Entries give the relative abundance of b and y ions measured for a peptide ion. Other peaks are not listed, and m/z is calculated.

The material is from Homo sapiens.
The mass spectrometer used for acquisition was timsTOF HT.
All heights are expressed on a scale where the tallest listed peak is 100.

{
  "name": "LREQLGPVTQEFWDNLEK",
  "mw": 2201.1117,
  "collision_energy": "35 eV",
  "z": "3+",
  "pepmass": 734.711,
  "ms2": [[264.150, 3, "b4^2+"], [270.192, 2, "b2"], [276.155, 8, "y2"], [320.692, 2, "b5^2+"], [349.203, 15, "b6^2+"], [389.239, 6, "y3"], [397.730, 22, "b7^2+"], [399.235, 5, "b3"], [402.698, 1, "y6^2+"], [447.264, 11, "b8^2+"], [476.232, 10, "y7^2+"], [497.788, 25, "b9^2+"], [503.282, 21, "y4"], [527.294, 21, "b4"], [540.753, 1, "y8^2+"], [561.817, 8, "b10^2+"], [604.783, 5, "y9^2+"], [618.309, 33, "y5"], [626.338, 24, "b11^2+"], [640.378, 38, "b5"], [655.307, 10, "y10^2+"], [697.399, 100, "b6"], [699.872, 7, "b12^2+"], [704.841, 1, "y11^2+"], [753.367, 6, "y12^2+"], [781.878, 4, "y13^2+"], [792.912, 4, "b13^2+"], [794.452, 3, "b7"], [804.389, 71, "y6"], [838.420, 2, "y14^2+"], [850.426, 3, "b14^2+"], [893.520, 66, "b8"], [902.449, 2, "y15^2+"], [907.447, 2, "b15^2+"], [951.457, 67, "y7"], [963.989, 3, "b16^2+"], [994.568, 27, "b9"], [1028.510, 1, "b17^2+"], [1045.021, 1, "y17^2+"], [1080.500, 43, "y8"], [1122.627, 11, "b10"], [1208.558, 15, "y9"], [1251.669, 9, "b11"], [1309.606, 7, "y10"], [1398.738, 2, "b12"], [1408.674, 1, "y11"], [1505.727, 1, "y12"], [1562.749, 1, "y13"]]
}

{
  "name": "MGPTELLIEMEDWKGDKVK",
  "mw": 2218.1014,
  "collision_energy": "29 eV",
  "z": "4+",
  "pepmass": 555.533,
  "ms2": [[387.170, 82, "b4"], [516.212, 26, "b5"], [546.325, 30, "y5"], [552.788, 60, "y9^2+"], [618.308, 61, "y10^2+"], [629.296, 24, "b6"], [674.420, 47, "y6"], [682.829, 100, "y11^2+"], [739.371, 45, "y12^2+"], [742.380, 36, "b7"], [860.499, 20, "y7"], [975.526, 64, "y8"], [1104.568, 44, "y9"]]
}

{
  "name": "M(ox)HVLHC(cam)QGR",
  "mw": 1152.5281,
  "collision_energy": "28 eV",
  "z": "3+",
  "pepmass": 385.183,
  "ms2": [[285.102, 33, "b2"], [329.148, 100, "y5^2+"], [360.199, 39, "y3"], [384.170, 50, "b3"], [497.254, 26, "b4"], [503.754, 78, "y8^2+"], [520.230, 64, "y4"], [657.289, 55, "y5"], [770.373, 35, "y6"]]
}

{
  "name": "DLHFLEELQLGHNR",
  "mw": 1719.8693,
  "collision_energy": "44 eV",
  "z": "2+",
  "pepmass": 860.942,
  "ms2": [[366.177, 100, "b3"], [426.221, 11, "y3"], [483.242, 49, "y4"], [513.246, 20, "b4"], [596.326, 30, "y5"], [626.330, 12, "b5"], [724.385, 26, "y6"], [755.372, 20, "b6"], [837.469, 23, "y7"], [884.415, 25, "b7"], [966.512, 21, "y8"], [997.499, 17, "b8"], [1095.554, 41, "y9"], [1208.638, 28, "y10"], [1238.642, 13, "b10"], [1355.707, 18, "y11"]]
}

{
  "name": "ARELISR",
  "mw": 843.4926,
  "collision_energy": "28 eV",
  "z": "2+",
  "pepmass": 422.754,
  "ms2": [[262.151, 14, "y2"], [357.188, 30, "b3"], [375.235, 55, "y3"], [470.272, 28, "b4"], [488.319, 100, "y4"], [583.356, 9, "b5"], [617.362, 68, "y5"], [670.388, 31, "b6"]]
}

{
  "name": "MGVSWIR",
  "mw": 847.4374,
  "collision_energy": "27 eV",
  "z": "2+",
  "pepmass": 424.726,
  "ms2": [[288.203, 55, "y2"], [474.282, 15, "y3"], [561.314, 43, "y4"], [660.383, 16, "y5"], [717.404, 100, "y6"]]
}

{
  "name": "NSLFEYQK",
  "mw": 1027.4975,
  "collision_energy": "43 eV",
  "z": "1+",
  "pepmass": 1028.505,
  "ms2": [[315.166, 76, "b3"], [438.235, 76, "y3"], [714.346, 87, "y5"], [754.341, 38, "b6"], [882.399, 100, "b7"]]
}

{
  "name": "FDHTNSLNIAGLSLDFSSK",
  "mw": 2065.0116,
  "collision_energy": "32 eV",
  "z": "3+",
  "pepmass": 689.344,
  "ms2": [[263.103, 38, "b2"], [321.177, 25, "y3"], [400.162, 31, "b3"], [408.188, 53, "b7^2+"], [448.740, 59, "y8^2+"], [465.209, 50, "b8^2+"], [468.245, 41, "y4"], [501.209, 28, "b4"], [512.769, 26, "y10^2+"], [521.751, 56, "b9^2+"], [557.270, 44, "b10^2+"], [583.272, 41, "y5"], [585.781, 61, "b11^2+"], [615.252, 30, "b5"], [626.333, 22, "y12^2+"], [696.356, 43, "y6"], [702.284, 61, "b6"], [783.388, 90, "y7"], [783.412, 13, "y15^2+"], [815.368, 29, "b7"], [896.472, 22, "y8"], [916.944, 20, "b17^2+"], [929.411, 56, "b8"], [953.494, 100, "y9"], [1024.531, 29, "y10"], [1042.495, 26, "b9"], [1137.615, 23, "y11"], [1170.554, 12, "b11"], [1251.658, 21, "y12"]]
}

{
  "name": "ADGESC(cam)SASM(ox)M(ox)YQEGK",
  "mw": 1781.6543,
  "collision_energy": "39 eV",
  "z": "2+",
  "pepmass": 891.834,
  "ms2": [[333.177, 100, "y3"], [460.167, 89, "b5"], [461.235, 74, "y4"], [620.198, 55, "b6"], [624.299, 59, "y5"], [707.230, 30, "b7"], [771.334, 42, "y6"], [778.267, 35, "b8"], [1005.402, 44, "y8"], [1076.439, 32, "y9"], [1163.471, 71, "y10"], [1323.501, 63, "y11"], [1410.533, 35, "y12"], [1450.492, 73, "b13"], [1579.535, 53, "b14"]]
}